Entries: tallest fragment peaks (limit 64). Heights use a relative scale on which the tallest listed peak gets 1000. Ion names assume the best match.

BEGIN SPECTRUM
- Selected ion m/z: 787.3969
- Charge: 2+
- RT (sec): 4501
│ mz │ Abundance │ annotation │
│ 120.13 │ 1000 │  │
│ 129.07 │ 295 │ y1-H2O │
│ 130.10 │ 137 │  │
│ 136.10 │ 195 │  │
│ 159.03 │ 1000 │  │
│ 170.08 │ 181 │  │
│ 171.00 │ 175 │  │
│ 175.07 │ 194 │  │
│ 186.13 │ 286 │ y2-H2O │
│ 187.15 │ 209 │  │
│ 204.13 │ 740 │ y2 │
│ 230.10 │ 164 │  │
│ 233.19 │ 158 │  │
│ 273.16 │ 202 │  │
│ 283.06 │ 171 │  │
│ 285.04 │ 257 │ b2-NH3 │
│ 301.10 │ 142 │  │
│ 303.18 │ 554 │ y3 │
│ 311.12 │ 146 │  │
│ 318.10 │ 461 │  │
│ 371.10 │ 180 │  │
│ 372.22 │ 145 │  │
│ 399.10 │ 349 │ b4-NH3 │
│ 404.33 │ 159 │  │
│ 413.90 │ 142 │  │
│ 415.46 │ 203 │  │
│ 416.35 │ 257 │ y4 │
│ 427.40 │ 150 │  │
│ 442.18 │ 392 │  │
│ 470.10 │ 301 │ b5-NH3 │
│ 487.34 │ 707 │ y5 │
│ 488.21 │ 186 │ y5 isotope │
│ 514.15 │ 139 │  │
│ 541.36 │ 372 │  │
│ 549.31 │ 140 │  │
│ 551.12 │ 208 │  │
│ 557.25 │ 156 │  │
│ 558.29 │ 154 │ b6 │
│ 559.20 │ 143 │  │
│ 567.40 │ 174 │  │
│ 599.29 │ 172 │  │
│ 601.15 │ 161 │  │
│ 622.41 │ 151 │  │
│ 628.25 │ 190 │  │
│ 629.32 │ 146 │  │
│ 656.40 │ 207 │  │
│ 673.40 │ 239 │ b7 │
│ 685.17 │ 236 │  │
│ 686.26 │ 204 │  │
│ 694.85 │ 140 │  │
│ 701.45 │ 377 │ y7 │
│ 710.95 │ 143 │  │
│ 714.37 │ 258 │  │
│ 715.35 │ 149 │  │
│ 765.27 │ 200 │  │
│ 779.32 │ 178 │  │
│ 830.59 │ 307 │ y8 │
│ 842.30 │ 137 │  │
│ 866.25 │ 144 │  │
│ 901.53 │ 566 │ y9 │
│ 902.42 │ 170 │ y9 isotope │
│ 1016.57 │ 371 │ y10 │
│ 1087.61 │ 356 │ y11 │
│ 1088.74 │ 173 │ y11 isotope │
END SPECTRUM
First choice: WN[Deamidated]GGAADAETLALVGK (very likely, 85%)
Intensity explained: 40%
Measured neutral mass: 1572.779 Da

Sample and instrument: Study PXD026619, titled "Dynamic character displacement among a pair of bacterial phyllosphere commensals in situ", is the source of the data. Organisms in this study: Rhizobium sp. Leaf68 and Sphingomonas sp. Leaf257. Digest: trypsin. The fragmentation method was HCD, and the measurements were made on Orbitrap Fusion. Fragment m/z values are accurate only to about 0.5.